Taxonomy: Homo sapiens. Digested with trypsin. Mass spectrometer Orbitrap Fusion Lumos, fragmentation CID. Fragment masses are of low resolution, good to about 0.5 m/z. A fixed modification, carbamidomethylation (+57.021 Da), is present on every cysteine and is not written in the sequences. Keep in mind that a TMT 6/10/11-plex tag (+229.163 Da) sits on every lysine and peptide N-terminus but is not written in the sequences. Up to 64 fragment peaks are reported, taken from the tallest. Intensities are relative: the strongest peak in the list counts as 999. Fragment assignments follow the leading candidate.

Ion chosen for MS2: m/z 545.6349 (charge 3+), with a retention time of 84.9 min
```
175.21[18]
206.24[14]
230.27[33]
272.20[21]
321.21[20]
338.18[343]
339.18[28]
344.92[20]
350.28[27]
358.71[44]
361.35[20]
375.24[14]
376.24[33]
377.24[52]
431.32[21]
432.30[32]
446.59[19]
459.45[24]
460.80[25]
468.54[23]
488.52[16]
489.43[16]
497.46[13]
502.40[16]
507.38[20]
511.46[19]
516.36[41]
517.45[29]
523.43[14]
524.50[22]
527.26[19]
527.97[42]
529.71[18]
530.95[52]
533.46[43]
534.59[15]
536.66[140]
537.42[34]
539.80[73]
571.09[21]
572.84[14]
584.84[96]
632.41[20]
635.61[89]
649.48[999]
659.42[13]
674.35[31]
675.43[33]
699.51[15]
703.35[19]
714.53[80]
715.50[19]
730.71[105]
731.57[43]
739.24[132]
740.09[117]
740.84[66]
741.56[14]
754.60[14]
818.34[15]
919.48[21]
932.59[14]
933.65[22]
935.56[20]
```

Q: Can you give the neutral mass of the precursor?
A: 1633.883 Da, calculated as (m/z − 1.00728) × 3.

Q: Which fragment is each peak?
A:
y2: 338.18
b6 2+: 584.84
b7 2+: 649.48
b8 2+: 730.71
y7: 919.48

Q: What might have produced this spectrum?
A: KEGFTFEYR - 99%

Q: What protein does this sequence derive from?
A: CCR4-NOT transcription complex subunit 3 (CNOT3, O75175), residues 737 to 745.

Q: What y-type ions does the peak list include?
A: y2 and y7.

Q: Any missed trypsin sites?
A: Count: 1. Location: after K1.

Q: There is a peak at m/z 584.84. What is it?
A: At m/z 584.84 the ion is b6 2+, which denotes the first 6 residues (KEGFTF), charge 2+.